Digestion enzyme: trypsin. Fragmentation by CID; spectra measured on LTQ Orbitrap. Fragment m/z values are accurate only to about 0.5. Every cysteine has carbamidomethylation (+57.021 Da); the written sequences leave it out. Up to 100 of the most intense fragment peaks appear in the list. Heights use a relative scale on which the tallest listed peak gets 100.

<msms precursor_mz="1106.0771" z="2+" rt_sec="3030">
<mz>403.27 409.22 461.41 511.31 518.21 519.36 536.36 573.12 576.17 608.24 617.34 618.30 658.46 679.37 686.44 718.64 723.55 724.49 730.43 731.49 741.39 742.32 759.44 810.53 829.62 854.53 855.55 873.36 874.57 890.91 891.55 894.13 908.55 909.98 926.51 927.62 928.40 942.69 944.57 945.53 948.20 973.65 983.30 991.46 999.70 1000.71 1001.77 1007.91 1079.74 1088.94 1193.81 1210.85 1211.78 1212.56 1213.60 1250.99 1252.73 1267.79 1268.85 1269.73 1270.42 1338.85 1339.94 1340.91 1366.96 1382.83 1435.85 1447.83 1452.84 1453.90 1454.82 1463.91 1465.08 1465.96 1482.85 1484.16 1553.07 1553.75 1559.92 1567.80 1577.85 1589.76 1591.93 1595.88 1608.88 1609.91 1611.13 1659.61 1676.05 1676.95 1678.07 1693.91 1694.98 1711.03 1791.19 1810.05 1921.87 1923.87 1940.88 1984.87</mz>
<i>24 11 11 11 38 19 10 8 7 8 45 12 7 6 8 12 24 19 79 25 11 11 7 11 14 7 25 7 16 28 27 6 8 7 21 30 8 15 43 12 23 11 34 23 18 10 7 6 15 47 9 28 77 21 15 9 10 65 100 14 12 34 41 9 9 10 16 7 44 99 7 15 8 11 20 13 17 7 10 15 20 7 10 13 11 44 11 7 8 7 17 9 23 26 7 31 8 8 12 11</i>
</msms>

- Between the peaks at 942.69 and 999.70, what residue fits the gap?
  The difference is 57.01, which corresponds to glycine (G), residue mass 57.02.

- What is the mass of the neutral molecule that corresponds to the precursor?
  2210.140 Da, obtained as 2 × (m/z − 1.00728).

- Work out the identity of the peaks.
  403.27: y3, 518.21: y4, 617.34: y5, 730.43: y6, 829.62: y7, 942.69: y8, 999.70: y9, 1210.85: y11, 1267.79: y12, 1338.85: y13, 1452.84: y14, 1608.88: y16, 759.44: b8, 873.36: b9, 944.57: b10, 1382.83: b15, 1693.91: b18, 1435.85: y14-NH3, 1591.93: y16-NH3, 741.39: b8-H2O, 926.51: b10-H2O, 927.62: b10-NH3, 1252.73: b14-NH3, 1463.91: b16-H2O, 1577.85: b17-NH3, 1676.05: b18-H2O, 1791.19: b19-H2O, 855.55: b9-H2O or y17²⁺, 618.30: y5+i, 945.53: b10+i, 1000.71: y9+i, 1465.08: b16-H2O+i

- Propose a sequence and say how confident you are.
  TESIATGVNAGPNGLVIVDMPR
Certainty: 99%

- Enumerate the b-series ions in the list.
  b8, b9, b10, b15 and b18.

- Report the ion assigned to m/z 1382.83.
  The signal at m/z 1382.83 is annotated b15: the first 15 residues (TESIATGVNAGPNGL), charge 1+.

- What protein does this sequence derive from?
  Leucine-binding protein domain-containing protein (ACA1_109120, L8GCL7), residues 344 to 365.

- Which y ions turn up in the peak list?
  y3, y4, y5, y6, y7, y8, y9, y11, y12, y13, y14 and y16.